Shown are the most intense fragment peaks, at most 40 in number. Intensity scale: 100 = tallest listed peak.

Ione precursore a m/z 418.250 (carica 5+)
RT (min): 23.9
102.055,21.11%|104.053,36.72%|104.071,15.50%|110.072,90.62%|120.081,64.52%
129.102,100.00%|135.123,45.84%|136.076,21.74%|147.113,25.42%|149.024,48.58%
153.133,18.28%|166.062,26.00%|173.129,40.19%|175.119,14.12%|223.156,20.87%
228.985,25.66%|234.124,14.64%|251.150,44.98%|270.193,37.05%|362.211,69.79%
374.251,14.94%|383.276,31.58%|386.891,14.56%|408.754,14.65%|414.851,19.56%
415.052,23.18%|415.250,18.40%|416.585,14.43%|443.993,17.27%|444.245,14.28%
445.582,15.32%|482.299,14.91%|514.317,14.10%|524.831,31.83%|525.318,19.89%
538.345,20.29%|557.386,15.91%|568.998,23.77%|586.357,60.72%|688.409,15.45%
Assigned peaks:
  147.113 y1
  374.251 y3
  688.409 y6
  408.754 y7++
  482.299 y12+++
  525.318 y13+++
  568.998 y14+++
  270.193 b2
  383.276 b3
  514.317 b4
  386.891 b9+++
  129.102 y1-H2O
  414.851 p-NH3^5
  102.055 immonium E
  104.053 immonium M
  110.072 immonium H
  415.052 p-NH3^5 iso1
  415.250 p-NH3^5 iso2
Proposed peptide: RILMEHIHKLKADKARK (0.99)
PTMs: none
Formula: C92H163N31O22S
Explained intensity: 45%
Species: Homo sapiens
Observed mass: 2086.214 Da

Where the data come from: Organism(s): Homo sapiens. The proteins were cleaved with trypsin. Precursor fragmentation: HCD.